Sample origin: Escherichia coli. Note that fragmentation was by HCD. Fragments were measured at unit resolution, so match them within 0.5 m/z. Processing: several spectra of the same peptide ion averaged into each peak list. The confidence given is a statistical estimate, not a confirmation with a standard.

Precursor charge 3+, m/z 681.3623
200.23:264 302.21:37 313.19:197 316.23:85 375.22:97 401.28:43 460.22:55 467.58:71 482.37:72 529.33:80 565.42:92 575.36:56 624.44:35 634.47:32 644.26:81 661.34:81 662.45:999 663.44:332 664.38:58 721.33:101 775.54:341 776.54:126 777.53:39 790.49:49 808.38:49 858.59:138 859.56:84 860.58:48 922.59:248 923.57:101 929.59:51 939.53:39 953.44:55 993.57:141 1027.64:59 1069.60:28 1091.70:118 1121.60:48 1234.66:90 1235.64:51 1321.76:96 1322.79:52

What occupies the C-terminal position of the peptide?
K, that is, lysine.

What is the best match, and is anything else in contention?
AQIFNFSSGPAM[Oxidation]LPAEVL[Label:13C(6)]K, 99%

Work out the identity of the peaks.
y5 = 565.42, y6 = 662.45, y7 = 775.54, y8 = 922.59, y9 = 993.57, y12 = 1234.66, y13 = 1321.76, y13++ = 661.34, b2 = 200.23, b3 = 313.19, b4 = 460.22, b6 = 721.33, b7 = 808.38, b12++ = 634.47, b7-H2O = 790.49, b18-H2O++ = 939.53, y6 iso1 = 663.44, y7 iso1 = 776.54, y8 iso1 = 923.57, y12 iso1 = 1235.64, y13 iso1 = 1322.79